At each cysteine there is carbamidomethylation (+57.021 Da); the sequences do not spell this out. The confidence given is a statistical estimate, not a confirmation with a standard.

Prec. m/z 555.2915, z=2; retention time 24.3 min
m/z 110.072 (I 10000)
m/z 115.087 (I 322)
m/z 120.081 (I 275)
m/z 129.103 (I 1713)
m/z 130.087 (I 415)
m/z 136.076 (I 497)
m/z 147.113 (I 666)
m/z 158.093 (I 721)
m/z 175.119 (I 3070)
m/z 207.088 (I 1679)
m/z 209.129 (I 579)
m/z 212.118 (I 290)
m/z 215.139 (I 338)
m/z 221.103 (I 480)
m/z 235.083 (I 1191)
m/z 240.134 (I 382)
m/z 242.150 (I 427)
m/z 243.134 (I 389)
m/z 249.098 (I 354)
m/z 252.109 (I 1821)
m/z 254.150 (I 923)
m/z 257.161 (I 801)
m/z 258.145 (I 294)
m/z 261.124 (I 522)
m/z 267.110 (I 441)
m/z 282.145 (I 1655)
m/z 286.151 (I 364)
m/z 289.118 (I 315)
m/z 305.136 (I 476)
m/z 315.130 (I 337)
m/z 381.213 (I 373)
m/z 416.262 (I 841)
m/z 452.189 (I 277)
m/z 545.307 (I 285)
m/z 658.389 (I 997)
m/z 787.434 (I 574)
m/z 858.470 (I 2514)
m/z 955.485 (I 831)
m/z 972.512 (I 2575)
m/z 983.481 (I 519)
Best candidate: HNAELELQR
Posterior probability: 99%
Alternatives: nothing close
Calculated mass: 1108.5625 Da
Error: +5.3 ppm
Intensity explained: 68%
Protein match: Unconventional myosin-Va (Myo5c, E9Q1F5)
Organism: Mus musculus
Ions assigned: {"110.072": "Imm-H", "175.119": "y1", "972.512": "y8", "858.470": "y7", "252.109": "b2", "235.083": "b2-NH3", "658.389": "y5", "416.262": "y3", "955.485": "y8-NH3", "158.093": "y1-NH3", "787.434": "y6", "305.136": "b3-H2O", "242.150": "int(LQ)", "243.134": "int(EL)", "286.151": "y2-NH3", "215.139": "int(EL-CO)", "315.130": "int(NAE)", "545.307": "y4", "452.189": "b4"}

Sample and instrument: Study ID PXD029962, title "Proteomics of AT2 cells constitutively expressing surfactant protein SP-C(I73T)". Origin (species): Mus musculus. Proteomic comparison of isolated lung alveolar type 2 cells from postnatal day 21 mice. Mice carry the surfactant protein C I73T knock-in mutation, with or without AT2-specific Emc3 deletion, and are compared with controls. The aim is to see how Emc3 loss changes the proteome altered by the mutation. AT2 cells isolated, proteins extracted by MPLEx, reduced, alkylated, trypsin digested, C18 desalted; nanoLC (70 cm C18) on Q Exactive HF-X, data-dependent HCD, label-free. Sample details: strain: C57BL/6J; material: isolated lung alveolar type 2 cells; genotype: Sftpc I73T knock-in with Emc3 deletion in AT2 cells (I73T/CreERT;Emc3 flox/flox). The proteins were cleaved with trypsin. The fragments were produced by HCD.